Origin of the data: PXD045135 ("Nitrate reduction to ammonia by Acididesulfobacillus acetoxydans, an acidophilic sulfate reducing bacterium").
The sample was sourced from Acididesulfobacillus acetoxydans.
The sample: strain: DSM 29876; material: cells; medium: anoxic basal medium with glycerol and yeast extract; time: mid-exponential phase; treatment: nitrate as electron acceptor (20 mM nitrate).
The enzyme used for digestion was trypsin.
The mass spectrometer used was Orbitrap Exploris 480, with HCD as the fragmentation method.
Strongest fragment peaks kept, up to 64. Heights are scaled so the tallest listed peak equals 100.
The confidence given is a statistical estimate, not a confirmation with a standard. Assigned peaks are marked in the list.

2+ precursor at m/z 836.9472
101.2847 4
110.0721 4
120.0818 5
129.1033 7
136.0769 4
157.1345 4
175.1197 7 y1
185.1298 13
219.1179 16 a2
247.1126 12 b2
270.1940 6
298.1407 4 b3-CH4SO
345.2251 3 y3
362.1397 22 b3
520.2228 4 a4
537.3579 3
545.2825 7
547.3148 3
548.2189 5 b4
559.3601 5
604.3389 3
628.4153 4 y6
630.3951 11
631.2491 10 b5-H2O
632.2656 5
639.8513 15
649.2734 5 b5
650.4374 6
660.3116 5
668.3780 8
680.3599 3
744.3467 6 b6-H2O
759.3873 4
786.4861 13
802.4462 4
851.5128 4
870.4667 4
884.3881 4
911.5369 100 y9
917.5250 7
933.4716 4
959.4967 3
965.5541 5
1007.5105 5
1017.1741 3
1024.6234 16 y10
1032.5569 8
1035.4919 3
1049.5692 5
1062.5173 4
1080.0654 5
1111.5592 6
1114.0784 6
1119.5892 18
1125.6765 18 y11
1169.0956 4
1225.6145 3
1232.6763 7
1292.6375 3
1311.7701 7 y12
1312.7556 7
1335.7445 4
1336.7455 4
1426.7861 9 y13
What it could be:
  M[Oxidation]VDWTIPGEAVILGR [0.99]
Mods: oxidation on M1; Matched intensity: 48%; Bond coverage: 8 of 14; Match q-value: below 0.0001; Residues the ladder does not order: M1-V2, P7-E9, A10-I12, L13-G14
Further peaks fit a co-eluting peptide: RLPGLLSGGNQNALSDMGVAALSLR [z=3] - b2 270.19; b5 537.36; y5 559.36; y6 630.40; b6 650.44; y8 786.49; b9 851.51; y9 917.53; b10 965.55; y10 1032.56; y11 1119.59; y12 1232.68